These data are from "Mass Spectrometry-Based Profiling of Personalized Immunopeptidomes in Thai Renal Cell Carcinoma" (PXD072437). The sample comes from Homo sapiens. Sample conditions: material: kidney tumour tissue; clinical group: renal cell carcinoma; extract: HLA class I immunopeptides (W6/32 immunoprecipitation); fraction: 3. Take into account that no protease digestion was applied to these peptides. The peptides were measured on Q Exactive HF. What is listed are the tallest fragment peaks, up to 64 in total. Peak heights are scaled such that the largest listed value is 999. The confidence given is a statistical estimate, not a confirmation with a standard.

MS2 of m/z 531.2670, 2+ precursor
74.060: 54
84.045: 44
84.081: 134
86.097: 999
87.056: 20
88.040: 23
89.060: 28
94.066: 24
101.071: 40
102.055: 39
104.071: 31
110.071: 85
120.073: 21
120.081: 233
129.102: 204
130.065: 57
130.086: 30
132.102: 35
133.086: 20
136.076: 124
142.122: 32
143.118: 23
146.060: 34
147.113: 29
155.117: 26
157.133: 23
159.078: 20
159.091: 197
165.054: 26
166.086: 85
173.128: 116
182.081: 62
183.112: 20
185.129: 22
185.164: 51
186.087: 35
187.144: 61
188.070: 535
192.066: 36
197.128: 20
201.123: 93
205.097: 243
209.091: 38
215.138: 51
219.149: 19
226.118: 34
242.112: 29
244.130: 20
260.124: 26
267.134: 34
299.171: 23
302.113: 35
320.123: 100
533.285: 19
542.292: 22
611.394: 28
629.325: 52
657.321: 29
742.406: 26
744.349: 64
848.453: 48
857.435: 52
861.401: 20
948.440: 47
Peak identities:
mz,ion
86.097,imm. L/I
205.097,y1
159.091,imm. W
84.081,imm. K-NH3
173.128,a2
320.123,y2
201.123,b2
857.435,b8
629.325,b6
948.440,y8
84.045,imm. Q-NH3
101.071,imm. Q
302.113,y2-H2O
186.087,int. GQ
742.406,b7
88.040,imm. D
299.171,int. GQL
244.130,int. DK
183.112,b2-H2O
861.401,y7
Sequences that fit:
1. LSDKGQLDW, near certain, 99%
Modified residues: none
Chemical formula: C47H72N12O16
Calculated mass: 1060.5189 Da
Precursor mass error: +0.5 ppm
Protein match: F-box only protein 32 (FBXO32, Q969P5)
Protein positions: 285-293
Order not fixed by the main ion series: D3-Q6